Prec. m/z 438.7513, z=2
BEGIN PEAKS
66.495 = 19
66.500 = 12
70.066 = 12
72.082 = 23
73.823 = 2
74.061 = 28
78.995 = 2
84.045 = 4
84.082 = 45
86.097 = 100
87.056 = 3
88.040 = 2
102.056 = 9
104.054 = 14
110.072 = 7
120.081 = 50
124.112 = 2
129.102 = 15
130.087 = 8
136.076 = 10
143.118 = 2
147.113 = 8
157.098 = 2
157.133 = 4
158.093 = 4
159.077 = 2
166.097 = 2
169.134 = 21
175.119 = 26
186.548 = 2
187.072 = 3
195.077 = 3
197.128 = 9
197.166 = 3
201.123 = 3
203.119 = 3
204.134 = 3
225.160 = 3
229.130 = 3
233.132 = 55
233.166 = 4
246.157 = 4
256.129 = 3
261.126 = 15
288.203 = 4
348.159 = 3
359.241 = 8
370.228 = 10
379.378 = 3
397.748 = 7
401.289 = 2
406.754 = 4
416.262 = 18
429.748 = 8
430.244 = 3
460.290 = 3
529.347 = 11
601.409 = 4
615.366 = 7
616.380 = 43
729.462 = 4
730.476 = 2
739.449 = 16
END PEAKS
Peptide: M(+15.99)LSLGLAR
Match probability: 99%
Modified residues: oxidation on M1
Elemental formula: C37H69N11O11S
Monoisotopic mass: 875.4899 Da
Error: -2.1 ppm
Source protein: Fructose-1,6-bisphosphatase (Pden_1876, A1B377)
Observed mass: 875.488 Da
Order not shown by the fragments: none
Fragment ions:
y1 175.119
y2 246.157
y3 359.241
y4 416.262
y5 529.347
y6 616.380
y7 729.462
b2 261.126
b3 348.159
y1-NH3 158.093
y2-NH3 229.130
b2-CH4SO 197.128
a2 233.132
parent-CH4SO++ 406.754
parent-H2O++ 429.748
parent-NH3++ 430.244
int(LS) 201.123
imm(L/I) 86.097
imm(M) 104.054

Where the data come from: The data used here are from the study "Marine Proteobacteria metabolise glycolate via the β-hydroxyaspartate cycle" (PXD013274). Origin (species): Paracoccus denitrificans PD1222. Conditions of this sample: strain: PD1222; material: cells; time: mid-exponential phase; extract: SDS lysate, tryptic peptides (SP3). Digested with trypsin. For these measurements the instrument was Q Exactive.